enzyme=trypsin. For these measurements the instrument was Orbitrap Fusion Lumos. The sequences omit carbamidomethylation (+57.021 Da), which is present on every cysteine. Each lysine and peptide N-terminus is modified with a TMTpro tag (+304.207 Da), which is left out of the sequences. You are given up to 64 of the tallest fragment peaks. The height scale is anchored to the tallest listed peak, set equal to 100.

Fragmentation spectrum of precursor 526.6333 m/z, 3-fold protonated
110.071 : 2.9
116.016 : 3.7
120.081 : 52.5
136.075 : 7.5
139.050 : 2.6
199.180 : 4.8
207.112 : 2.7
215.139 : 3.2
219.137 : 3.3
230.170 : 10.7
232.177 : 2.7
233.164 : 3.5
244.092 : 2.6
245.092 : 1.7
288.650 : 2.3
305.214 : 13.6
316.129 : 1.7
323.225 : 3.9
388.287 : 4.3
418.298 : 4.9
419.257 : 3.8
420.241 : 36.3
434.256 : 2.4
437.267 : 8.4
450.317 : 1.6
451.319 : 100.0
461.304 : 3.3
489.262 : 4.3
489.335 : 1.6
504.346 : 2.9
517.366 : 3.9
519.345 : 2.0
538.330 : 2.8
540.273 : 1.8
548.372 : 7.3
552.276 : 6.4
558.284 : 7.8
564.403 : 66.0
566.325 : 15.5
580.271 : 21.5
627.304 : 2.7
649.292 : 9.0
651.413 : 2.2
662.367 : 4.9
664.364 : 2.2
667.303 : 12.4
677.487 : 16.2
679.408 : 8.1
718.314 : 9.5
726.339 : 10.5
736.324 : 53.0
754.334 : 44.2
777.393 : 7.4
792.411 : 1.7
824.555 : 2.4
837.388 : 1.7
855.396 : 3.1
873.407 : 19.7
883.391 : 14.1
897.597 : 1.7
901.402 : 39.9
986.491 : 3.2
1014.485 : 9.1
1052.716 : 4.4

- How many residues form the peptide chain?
  8 residues.

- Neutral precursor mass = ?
  1576.878 Da; that is (m/z − 1.00728) times 3.

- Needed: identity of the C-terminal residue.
  K, that is, lysine.

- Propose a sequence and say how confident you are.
  1. N(+0.98)CSSFLIK	confident, 99%

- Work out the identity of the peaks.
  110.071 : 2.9 ?
116.016 : 3.7 ?
120.081 : 52.5 imm. F
136.075 : 7.5 ?
139.050 : 2.6 ?
199.180 : 4.8 ?
207.112 : 2.7 ?
215.139 : 3.2 ?
219.137 : 3.3 ?
230.170 : 10.7 ?
232.177 : 2.7 ?
233.164 : 3.5 ?
244.092 : 2.6 ?
245.092 : 1.7 ?
288.650 : 2.3 ?
305.214 : 13.6 cleaved tag
316.129 : 1.7 ?
323.225 : 3.9 ?
388.287 : 4.3 ?
418.298 : 4.9 ?
419.257 : 3.8 ?
420.241 : 36.3 b(1)
434.256 : 2.4 ?
437.267 : 8.4 ?
450.317 : 1.6 ?
451.319 : 100.0 y(1)
461.304 : 3.3 ?
489.262 : 4.3 ?
489.335 : 1.6 ?
504.346 : 2.9 ?
517.366 : 3.9 ?
519.345 : 2.0 ?
538.330 : 2.8 ?
540.273 : 1.8 ?
548.372 : 7.3 ?
552.276 : 6.4 a(2)
558.284 : 7.8 ?
564.403 : 66.0 y(2)
566.325 : 15.5 ?
580.271 : 21.5 b(2)
627.304 : 2.7 ?
649.292 : 9.0 b(3)-H2O
651.413 : 2.2 ?
662.367 : 4.9 ?
664.364 : 2.2 ?
667.303 : 12.4 b(3)
677.487 : 16.2 y(3)
679.408 : 8.1 ?
718.314 : 9.5 ?
726.339 : 10.5 a(4)
736.324 : 53.0 b(4)-H2O
754.334 : 44.2 b(4)
777.393 : 7.4 ?
792.411 : 1.7 ?
824.555 : 2.4 y(4)
837.388 : 1.7 ?
855.396 : 3.1 ?
873.407 : 19.7 a(5)
883.391 : 14.1 b(5)-H2O
897.597 : 1.7 ?
901.402 : 39.9 b(5)
986.491 : 3.2 a(6)
1014.485 : 9.1 b(6)
1052.716 : 4.4 ?